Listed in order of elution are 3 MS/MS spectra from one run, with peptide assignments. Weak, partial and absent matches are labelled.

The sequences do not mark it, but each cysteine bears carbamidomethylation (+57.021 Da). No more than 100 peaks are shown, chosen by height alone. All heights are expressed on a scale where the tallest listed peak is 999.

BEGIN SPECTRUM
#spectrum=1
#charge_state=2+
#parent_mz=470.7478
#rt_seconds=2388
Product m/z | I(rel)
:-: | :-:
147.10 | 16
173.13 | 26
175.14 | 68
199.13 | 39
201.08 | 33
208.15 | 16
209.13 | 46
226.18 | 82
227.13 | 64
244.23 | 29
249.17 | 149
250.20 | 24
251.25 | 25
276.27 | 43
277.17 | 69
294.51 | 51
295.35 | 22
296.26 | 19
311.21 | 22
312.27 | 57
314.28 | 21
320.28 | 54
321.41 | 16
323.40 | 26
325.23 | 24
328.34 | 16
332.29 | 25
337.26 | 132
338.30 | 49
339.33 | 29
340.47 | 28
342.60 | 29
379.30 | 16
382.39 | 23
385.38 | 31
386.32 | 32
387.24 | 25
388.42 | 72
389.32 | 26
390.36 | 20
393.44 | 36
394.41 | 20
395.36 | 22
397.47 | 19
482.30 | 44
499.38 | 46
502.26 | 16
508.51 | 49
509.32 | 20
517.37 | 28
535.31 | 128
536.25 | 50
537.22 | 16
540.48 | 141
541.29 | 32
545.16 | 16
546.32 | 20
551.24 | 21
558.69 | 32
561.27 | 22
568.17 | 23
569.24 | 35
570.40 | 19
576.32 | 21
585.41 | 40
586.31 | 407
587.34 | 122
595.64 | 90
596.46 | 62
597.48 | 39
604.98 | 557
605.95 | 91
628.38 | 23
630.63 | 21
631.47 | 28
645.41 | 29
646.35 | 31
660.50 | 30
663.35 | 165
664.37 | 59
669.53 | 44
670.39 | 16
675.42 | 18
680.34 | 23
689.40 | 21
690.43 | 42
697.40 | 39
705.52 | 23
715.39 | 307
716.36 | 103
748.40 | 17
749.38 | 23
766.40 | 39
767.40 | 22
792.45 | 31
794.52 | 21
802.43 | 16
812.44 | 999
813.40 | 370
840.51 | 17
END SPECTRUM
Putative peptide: KPEFTYR - 90%
Peak labels:
175.14 y1
209.13 b2-NH3
226.18 b2
337.26 b3-H2O
502.26 b4
585.41 b5-H2O
586.31 y4
587.34 y4 iso1
697.40 y5-H2O
715.39 y5
716.36 y5 iso1
749.38 b6-NH3
766.40 b6
767.40 b6 iso1
812.44 y6
813.40 y6 iso1

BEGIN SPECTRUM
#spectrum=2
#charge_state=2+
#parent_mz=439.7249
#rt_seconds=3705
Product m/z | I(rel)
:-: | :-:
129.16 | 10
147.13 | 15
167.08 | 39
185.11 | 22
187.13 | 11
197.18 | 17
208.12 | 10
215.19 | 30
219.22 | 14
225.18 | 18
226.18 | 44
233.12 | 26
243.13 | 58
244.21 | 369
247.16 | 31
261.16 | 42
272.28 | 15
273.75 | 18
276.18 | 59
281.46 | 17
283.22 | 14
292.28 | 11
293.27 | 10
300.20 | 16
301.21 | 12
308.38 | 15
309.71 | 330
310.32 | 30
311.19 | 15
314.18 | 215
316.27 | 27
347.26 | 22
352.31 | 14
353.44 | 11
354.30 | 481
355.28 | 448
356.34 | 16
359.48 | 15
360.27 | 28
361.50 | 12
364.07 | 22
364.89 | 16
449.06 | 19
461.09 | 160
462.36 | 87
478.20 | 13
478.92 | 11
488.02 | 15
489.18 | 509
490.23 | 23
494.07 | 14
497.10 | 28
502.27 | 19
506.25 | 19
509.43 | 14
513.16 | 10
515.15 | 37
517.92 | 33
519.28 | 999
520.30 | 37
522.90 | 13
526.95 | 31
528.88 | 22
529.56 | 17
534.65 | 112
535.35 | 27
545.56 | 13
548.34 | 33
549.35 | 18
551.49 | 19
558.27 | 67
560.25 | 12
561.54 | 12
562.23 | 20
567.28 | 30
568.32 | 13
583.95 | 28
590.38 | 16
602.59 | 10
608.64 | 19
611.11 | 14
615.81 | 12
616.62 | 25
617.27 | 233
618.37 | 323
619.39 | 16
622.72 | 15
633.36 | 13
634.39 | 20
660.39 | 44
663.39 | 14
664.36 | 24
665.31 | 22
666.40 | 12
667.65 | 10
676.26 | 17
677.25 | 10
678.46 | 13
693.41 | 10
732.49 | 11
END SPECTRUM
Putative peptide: not identified

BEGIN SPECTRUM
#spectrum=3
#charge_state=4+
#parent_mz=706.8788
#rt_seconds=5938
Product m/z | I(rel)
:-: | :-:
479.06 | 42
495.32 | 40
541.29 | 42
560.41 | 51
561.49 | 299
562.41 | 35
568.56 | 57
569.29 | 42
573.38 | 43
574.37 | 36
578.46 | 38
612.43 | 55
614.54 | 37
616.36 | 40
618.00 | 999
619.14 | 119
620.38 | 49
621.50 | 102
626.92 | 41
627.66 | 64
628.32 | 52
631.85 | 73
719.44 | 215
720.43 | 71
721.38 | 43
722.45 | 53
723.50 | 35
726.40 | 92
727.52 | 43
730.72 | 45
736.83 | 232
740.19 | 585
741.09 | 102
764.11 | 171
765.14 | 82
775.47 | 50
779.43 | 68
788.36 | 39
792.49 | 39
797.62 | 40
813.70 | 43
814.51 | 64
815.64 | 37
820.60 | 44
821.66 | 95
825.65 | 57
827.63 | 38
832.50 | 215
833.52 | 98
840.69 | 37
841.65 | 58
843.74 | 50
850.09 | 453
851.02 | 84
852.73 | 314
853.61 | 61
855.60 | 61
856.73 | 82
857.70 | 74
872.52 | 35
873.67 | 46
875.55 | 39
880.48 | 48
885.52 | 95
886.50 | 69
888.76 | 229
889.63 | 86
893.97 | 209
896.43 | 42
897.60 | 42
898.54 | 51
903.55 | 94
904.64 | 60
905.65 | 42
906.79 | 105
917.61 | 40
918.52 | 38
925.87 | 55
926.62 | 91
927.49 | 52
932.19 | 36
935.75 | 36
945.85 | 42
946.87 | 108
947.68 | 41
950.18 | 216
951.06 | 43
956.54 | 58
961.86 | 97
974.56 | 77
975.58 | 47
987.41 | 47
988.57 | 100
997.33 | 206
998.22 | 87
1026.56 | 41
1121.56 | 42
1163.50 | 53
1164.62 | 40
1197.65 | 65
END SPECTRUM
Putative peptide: KIQPTVDRINALEPQM[+15.9949]AALTDDQLK - 98%
Peak labels:
561.49 y10++
618.00 b16+++
719.44 y6
720.43 y6 iso1
736.83 b20+++
740.19 b13++
821.66 y15-H2O++
832.50 y7
833.52 y7 iso1
852.73 b15++
885.52 y8-H2O
903.55 y8
904.64 y8 iso1
961.86 b17++
974.56 y9
975.58 y9 iso1
997.33 b18++
1121.56 y10

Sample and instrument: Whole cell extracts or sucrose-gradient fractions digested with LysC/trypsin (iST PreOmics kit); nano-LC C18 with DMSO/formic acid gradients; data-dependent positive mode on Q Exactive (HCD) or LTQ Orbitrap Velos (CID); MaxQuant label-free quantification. Experimental condition: organism: Bdellovibrio bacteriovorus; material: cells; extract: sucrose gradient top fraction (soluble cytosolic proteins); method: LTQ Orbitrap Velos, CID, 120 min stepped gradient. Proteolysis: trypsin. Precursor fragmentation: CID. Fragment masses are of low resolution, good to about 0.5 m/z.